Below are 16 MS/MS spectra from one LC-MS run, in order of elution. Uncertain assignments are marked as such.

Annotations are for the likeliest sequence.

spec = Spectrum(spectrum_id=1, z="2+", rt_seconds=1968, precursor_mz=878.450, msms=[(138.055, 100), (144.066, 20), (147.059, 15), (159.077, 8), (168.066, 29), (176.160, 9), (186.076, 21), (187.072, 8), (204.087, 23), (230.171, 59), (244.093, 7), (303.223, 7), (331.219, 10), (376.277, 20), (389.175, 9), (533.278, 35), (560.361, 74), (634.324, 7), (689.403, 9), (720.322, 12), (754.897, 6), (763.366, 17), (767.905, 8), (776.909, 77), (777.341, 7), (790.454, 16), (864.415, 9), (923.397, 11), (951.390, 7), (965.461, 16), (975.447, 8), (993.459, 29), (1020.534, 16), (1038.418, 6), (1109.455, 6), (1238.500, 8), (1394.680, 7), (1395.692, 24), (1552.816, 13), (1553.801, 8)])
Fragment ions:
376.277,y1
560.361,y3
689.403,y4
790.454,y5
1020.534,y7
331.219,b1
533.278,b3
634.324,b4
763.366,b5
864.415,b6
993.459,b7
975.447,b7-H2O
303.223,a1
965.461,a7
138.055,HexNAc fragment
144.066,HexNAc fragment
168.066,HexNAc-2H2O
186.076,HexNAc-H2O
204.087,HexNAc
776.909,Y0++
1552.816,Y0
230.171,tag ion
Suggested sequence: (tmt)-TSDTETEPSK(tmt), carrying O-linked sugar of composition HexNAc1 (+203.079 Da) at an undetermined site
Assignment confidence: strong
Measured neutral mass: 1754.885 Da

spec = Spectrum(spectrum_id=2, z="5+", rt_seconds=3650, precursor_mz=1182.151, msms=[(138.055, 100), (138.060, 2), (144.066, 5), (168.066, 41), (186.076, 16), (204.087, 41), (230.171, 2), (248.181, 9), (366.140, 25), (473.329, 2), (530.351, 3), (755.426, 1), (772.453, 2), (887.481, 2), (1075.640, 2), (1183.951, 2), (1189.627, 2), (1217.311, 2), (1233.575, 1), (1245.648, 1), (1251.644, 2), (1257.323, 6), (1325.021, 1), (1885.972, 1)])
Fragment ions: nothing assigned
Suggested sequence: no peptide assigned
Measured neutral mass: 5905.719 Da

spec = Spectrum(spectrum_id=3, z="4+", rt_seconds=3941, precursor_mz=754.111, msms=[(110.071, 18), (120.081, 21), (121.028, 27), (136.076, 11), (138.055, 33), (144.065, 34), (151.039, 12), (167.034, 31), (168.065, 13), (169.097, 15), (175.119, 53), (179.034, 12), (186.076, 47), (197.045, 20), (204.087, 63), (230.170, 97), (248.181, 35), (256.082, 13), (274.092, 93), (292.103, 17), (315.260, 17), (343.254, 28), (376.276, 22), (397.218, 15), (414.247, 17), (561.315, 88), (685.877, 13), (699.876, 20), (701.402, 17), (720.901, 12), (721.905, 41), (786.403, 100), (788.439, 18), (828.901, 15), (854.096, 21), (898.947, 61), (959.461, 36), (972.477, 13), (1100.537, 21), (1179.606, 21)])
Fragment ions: nothing assigned
Suggested sequence: not identified
Measured neutral mass: 3012.415 Da

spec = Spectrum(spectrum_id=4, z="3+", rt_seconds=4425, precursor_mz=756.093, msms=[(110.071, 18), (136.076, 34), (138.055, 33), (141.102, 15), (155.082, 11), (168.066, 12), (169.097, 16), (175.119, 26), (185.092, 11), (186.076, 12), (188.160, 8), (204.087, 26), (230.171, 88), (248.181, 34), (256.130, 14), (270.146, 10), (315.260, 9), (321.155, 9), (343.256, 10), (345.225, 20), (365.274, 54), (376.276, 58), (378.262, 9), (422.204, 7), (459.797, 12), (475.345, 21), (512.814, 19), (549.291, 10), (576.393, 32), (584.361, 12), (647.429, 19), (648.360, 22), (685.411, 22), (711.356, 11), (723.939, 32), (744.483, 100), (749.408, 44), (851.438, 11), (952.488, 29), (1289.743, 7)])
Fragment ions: nothing assigned
Suggested sequence: none found
Measured neutral mass: 2265.257 Da

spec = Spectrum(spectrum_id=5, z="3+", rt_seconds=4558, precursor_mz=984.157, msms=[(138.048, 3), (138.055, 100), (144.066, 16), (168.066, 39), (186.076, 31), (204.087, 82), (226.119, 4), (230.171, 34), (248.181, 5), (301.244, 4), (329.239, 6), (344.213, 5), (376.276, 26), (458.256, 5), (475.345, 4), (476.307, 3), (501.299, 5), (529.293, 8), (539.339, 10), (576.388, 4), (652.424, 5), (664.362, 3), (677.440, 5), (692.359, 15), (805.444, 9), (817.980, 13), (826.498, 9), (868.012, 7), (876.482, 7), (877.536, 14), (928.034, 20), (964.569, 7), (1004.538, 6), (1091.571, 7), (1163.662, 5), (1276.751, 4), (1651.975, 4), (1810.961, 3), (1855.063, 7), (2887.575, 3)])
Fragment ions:
376.276,y1
475.345,y2
576.388,y3
677.440,y4
329.239,b1
476.307,b2
301.244,a1
138.055,HexNAc fragment
144.066,HexNAc fragment
168.066,HexNAc-2H2O
186.076,HexNAc-H2O
204.087,HexNAc
826.498,Y0++
928.034,Y1++
1651.975,Y0
1855.063,Y1
230.171,tag ion
Suggested sequence: (tmt)-VFGSQN(HexNAc4Hex3)LTTVK(tmt)
Assignment confidence: strong
Measured neutral mass: 2949.449 Da | Stretches of unproven order: G3-L7

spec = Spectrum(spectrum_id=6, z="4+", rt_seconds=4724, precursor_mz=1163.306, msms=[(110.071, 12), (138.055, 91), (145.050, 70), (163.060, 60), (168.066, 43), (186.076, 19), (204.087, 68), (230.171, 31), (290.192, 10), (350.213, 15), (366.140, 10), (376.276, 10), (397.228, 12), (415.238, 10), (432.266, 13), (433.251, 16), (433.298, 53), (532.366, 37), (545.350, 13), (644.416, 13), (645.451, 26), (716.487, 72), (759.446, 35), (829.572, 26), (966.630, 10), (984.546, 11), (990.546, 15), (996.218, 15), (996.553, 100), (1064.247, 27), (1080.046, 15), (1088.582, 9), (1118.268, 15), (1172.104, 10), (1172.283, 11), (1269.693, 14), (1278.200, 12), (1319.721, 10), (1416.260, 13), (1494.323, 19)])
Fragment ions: nothing assigned
Suggested sequence: no reliable match
Measured neutral mass: 4649.195 Da

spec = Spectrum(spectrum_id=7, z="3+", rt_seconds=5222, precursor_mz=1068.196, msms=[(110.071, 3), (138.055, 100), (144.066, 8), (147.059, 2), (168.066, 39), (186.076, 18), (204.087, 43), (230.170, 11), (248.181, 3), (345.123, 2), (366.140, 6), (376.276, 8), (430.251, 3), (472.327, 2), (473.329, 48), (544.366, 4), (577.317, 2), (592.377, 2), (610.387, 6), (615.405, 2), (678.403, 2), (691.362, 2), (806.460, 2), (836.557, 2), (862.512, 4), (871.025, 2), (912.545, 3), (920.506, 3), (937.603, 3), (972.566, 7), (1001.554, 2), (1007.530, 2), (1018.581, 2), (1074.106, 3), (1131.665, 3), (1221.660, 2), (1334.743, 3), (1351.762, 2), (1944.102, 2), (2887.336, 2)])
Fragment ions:
376.276,y1
473.329,y2
610.387,y3
836.557,y5
937.603,y6
430.251,b2
577.317,b3
691.362,b4
1018.581,b7
1131.665,b8
592.377,y3-H2O
1001.554,b7-NH3
138.055,HexNAc fragment
144.066,HexNAc fragment
168.066,HexNAc-2H2O
186.076,HexNAc-H2O
204.087,HexNAc
366.140,HexHexNAc
871.025,Y0++
972.566,Y1++
1074.106,Y2++
110.071,immonium H
230.170,tag ion
Suggested sequence: (tmt)-AEFN(HexNAc4Hex4)ITLIHPK(tmt) isolated at M+1
Assignment confidence: strong
Measured neutral mass: 3201.566 Da (M+1 peak) | Stretches of unproven order: A1-E2

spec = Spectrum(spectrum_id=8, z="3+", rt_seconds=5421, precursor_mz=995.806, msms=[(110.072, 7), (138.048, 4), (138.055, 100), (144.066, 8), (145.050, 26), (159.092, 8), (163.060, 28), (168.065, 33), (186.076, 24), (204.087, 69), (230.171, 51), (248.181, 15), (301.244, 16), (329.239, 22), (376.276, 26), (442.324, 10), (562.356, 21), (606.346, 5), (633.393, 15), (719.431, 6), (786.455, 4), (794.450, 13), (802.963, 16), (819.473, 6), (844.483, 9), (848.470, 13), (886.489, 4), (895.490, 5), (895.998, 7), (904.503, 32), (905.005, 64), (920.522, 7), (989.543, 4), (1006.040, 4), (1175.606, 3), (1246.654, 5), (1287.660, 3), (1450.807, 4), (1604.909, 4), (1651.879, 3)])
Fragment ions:
376.276,y1
562.356,y2
633.393,y3
819.473,y4
920.522,y5
329.239,b1
442.324,b2
786.455,b5
301.244,a1
138.055,HexNAc fragment
144.066,HexNAc fragment
168.065,HexNAc-2H2O
186.076,HexNAc-H2O
204.087,HexNAc
802.963,Y0++
904.503,Y1++
1006.040,Y2++
1604.909,Y0
159.092,immonium W
230.171,tag ion
905.005,Y1++ M+1
Suggested sequence: (tmt)-VIN(HexNAc2Hex6)ETWAWK(tmt) isolated at M+2
Assignment confidence: strong
Measured neutral mass: 2984.396 Da (M+2 peak) | Stretches of unproven order: N3-E4

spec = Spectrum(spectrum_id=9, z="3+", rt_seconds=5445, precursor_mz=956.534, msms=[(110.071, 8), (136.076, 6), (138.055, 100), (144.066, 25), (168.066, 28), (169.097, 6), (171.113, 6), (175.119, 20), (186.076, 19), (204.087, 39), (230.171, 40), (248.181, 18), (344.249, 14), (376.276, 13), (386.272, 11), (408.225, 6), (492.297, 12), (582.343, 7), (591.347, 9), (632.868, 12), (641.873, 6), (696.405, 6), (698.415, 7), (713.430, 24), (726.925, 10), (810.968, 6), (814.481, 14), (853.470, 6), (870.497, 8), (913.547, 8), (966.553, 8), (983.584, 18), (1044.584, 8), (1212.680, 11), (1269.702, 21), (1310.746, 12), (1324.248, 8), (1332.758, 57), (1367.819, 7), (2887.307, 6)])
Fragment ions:
175.119,y1
713.430,y7
814.481,y8
913.547,y9
1044.584,y10
1212.680,y12
1269.702,y13
386.272,b1
870.497,b7
983.584,b8
492.297,b8++
591.347,b10++
641.873,b11++
698.415,b12++
726.925,b13++
810.968,b15++
696.405,y7-NH3
853.470,b7-NH3
966.553,b8-NH3
582.343,b10-H2O++
632.868,b11-H2O++
138.055,HexNAc fragment
144.066,HexNAc fragment
168.066,HexNAc-2H2O
186.076,HexNAc-H2O
204.087,HexNAc
1332.758,Y0++
169.097,int(PA)
171.113,int(GL)
230.171,tag ion
Suggested sequence: (tmt)-RPASTAGLPTTLGPAMVTPGVATIR with O-linked sugar of composition HexNAc1 (+203.079 Da); the site is not settled
Assignment confidence: strong
Measured neutral mass: 2866.580 Da

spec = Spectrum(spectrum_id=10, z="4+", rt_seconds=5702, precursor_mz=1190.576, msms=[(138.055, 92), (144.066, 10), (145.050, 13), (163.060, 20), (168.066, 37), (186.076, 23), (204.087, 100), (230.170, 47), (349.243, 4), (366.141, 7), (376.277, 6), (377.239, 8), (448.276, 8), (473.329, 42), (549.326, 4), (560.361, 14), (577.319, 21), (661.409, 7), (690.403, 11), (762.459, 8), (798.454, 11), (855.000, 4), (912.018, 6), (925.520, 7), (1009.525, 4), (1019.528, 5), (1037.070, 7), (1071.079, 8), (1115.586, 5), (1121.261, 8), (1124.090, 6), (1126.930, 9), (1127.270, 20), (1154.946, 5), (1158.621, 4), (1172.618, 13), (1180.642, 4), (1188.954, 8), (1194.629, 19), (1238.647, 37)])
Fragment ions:
376.277,y1
473.329,y2
560.361,y3
661.409,y4
762.459,y5
925.520,y6
1238.647,y9
798.454,y10++
855.000,y11++
912.018,y12++
1037.070,y14++
1124.090,y15++
1180.642,y16++
377.239,b1
448.276,b2
577.319,b3
690.403,b4
1019.528,b8
1071.079,b15++
1115.586,b9-NH3
349.243,a1
549.326,a3
138.055,HexNAc fragment
144.066,HexNAc fragment
168.066,HexNAc-2H2O
186.076,HexNAc-H2O
204.087,HexNAc
366.141,HexHexNAc
1126.930,Y0+++
1194.629,Y1+++
230.170,tag ion
1127.270,Y0+++ M+1
Suggested sequence: [+229.1629]-FAEIN[+1378.4757]GSALC[+71.0371]SYNLK[+229.1629]PSEYTTSPK[+229.1629] isolated at M+2
Assignment confidence: strong
Measured neutral mass: 4758.275 Da (M+2 peak)

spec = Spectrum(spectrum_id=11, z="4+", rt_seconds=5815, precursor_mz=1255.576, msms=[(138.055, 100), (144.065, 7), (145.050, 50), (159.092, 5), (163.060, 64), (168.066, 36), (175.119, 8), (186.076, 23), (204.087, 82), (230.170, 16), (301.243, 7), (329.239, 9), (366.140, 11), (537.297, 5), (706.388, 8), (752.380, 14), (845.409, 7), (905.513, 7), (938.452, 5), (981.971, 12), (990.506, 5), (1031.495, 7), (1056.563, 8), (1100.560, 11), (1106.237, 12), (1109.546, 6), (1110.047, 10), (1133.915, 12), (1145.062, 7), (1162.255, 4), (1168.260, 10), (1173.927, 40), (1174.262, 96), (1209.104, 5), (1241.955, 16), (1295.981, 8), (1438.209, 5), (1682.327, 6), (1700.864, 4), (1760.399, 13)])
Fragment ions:
175.119,y1
706.388,y6
537.297,y9++
752.380,y13++
845.409,y15++
938.452,y16++
981.971,y17++
1031.495,y18++
1109.546,y20++
1145.062,y21++
1209.104,y22++
329.239,b1
1056.563,y9-NH3
301.243,a1
138.055,HexNAc fragment
144.065,HexNAc fragment
168.066,HexNAc-2H2O
186.076,HexNAc-H2O
204.087,HexNAc
366.140,HexHexNAc
1106.237,Y0+++
1173.927,Y1+++
1760.399,Y1++
159.092,immonium W
230.170,tag ion
1110.047,y20++ M+1
1174.262,Y1+++ M+1
Suggested sequence: [+229.1629]-VN[+1702.5813]GTWLQAGVVSWGEGC[+71.0371]AQPNRPGIYTR
Assignment confidence: strong
Measured neutral mass: 5018.275 Da

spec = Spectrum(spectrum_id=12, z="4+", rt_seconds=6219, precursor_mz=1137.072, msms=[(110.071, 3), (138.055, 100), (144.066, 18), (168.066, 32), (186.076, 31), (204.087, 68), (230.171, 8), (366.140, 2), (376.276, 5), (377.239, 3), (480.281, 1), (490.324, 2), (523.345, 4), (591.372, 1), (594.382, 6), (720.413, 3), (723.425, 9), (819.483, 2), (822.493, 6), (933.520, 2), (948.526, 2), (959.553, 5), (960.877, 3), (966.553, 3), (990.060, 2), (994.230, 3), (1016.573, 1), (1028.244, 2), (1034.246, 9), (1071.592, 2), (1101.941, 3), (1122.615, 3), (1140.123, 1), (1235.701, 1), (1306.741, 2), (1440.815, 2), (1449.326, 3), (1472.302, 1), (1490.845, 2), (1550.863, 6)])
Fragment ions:
376.276,y1
523.345,y2
594.382,y3
723.425,y4
822.493,y5
959.553,y6
480.281,y6++
1122.615,y7
1235.701,y8
1306.741,y9
377.239,b1
490.324,b2
591.372,b3
720.413,b4
819.483,b5
948.526,b6
966.553,y13-H2O++
138.055,HexNAc fragment
144.066,HexNAc fragment
168.066,HexNAc-2H2O
186.076,HexNAc-H2O
204.087,HexNAc
366.140,HexHexNAc
1034.246,Y1+++
1101.941,Y2+++
1449.326,Y0++
1550.863,Y1++
110.071,immonium H
230.171,tag ion
Suggested sequence: (tmt)-FLTEVEK(tmt)NATALYHVEAFK(tmt) with an N-glycan of about 1648 Da, composition not settled
Assignment confidence: strong
Measured neutral mass: 4544.259 Da

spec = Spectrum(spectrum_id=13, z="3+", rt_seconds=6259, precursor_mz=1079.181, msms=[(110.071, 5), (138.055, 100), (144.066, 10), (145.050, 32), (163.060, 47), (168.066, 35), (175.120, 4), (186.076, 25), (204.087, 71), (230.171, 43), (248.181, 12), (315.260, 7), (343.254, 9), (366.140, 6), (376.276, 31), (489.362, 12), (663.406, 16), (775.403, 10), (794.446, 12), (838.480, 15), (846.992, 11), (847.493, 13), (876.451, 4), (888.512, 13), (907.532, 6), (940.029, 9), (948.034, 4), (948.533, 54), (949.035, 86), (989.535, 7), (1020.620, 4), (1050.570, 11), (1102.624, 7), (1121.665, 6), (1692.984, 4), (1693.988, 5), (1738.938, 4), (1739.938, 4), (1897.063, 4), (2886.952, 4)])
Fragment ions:
376.276,y1
489.362,y2
663.406,y3
794.446,y4
907.532,y5
1020.620,y6
1121.665,y7
343.254,b1
315.260,a1
138.055,HexNAc fragment
144.066,HexNAc fragment
168.066,HexNAc-2H2O
186.076,HexNAc-H2O
204.087,HexNAc
366.140,HexHexNAc
846.992,Y0++
948.533,Y1++
1692.984,Y0
230.171,tag ion
847.493,Y0++ M+1
949.035,Y1++ M+1
1693.988,Y0 M+1
Suggested sequence: [+229.1629]-LN[+1540.5285]DTLLMC[+71.0371]LK[+229.1629] isolated at M+2
Assignment confidence: strong
Measured neutral mass: 3234.521 Da (M+2 peak)

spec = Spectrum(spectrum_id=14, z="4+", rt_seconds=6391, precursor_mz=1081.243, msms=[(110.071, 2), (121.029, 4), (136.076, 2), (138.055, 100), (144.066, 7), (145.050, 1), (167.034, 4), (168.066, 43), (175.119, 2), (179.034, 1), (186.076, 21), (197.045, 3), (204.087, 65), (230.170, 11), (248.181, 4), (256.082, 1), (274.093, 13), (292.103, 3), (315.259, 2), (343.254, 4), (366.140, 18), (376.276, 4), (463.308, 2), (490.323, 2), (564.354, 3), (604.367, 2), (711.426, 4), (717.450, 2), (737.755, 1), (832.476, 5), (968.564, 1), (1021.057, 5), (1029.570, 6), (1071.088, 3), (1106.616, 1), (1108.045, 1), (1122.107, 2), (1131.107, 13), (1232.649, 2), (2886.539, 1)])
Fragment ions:
376.276,y1
463.308,y2
564.354,y3
711.426,y4
968.564,y7
343.254,b1
490.323,b2
604.367,b3
717.450,b4
832.476,b5
315.259,a1
138.055,HexNAc fragment
144.066,HexNAc fragment
168.066,HexNAc-2H2O
186.076,HexNAc-H2O
204.087,HexNAc
366.140,HexHexNAc
1029.570,Y0++
1131.107,Y1++
1232.649,Y2++
230.170,tag ion
Suggested sequence: (tmt)-IFNIDSGNGSIFTSK(tmt) with an N-glycan of about 2264 Da, composition not settled
Assignment confidence: strong
Measured neutral mass: 4320.943 Da

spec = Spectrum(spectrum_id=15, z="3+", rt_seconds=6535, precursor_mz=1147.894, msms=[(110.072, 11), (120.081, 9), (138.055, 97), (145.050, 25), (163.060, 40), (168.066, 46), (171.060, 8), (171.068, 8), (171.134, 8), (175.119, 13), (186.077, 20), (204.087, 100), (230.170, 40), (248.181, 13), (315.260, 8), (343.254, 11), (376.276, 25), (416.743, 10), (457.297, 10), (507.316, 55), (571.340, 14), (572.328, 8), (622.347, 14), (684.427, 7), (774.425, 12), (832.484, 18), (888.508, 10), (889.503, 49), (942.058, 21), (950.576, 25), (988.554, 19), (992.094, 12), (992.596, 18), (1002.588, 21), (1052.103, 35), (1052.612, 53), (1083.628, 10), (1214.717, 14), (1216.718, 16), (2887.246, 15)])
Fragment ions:
376.276,y1
507.316,y2
622.347,y3
832.484,y5
416.743,y5++
889.503,y6
1002.588,y7
1216.718,y9
343.254,b1
457.297,b2
571.340,b3
684.427,b4
315.260,a1
138.055,HexNAc fragment
168.066,HexNAc-2H2O
186.077,HexNAc-H2O
204.087,HexNAc
950.576,Y0++
1052.103,Y1++
230.170,tag ion
1052.612,Y1++ M+1
Suggested sequence: (tmt)-LNN(HexNAc2Hex7)ITIIGPLDMK(tmt) isolated at M+1
Assignment confidence: strong
Measured neutral mass: 3440.660 Da (M+1 peak) | Stretches of unproven order: T5-I6, P9-L10

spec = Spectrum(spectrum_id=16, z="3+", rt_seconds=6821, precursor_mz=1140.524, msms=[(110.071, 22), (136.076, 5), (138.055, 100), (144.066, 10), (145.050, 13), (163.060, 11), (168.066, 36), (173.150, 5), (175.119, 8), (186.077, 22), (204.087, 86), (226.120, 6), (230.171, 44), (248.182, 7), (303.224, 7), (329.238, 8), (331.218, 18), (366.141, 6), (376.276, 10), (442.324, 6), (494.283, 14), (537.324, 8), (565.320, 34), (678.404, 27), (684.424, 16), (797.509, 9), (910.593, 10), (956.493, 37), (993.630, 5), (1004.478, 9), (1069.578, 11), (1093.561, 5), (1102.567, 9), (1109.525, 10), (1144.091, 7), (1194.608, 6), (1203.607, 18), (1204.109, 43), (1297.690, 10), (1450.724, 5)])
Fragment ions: nothing assigned
Suggested sequence: no confident match
Measured neutral mass: 3418.550 Da

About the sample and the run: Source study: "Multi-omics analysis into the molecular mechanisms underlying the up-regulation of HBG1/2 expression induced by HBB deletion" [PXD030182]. Source organism: Homo sapiens. The study asks how homozygous knockout of HBB in the human erythroid progenitor cell line HUDEP2 leads to up-regulation of HBG1/2 (fetal globin). Wild-type and HBB-knockout cells (three biological replicates each) were compared by ATAC-seq, RNA-seq, TMT-labelled proteomics and TiO2-enriched phosphoproteomics. The sample: strain: HUDEP2; material: cells; mixed conditions: wild type and HBB knockout. The proteins were cleaved with trypsin. Instrument: LTQ Orbitrap; fragmentation: HCD.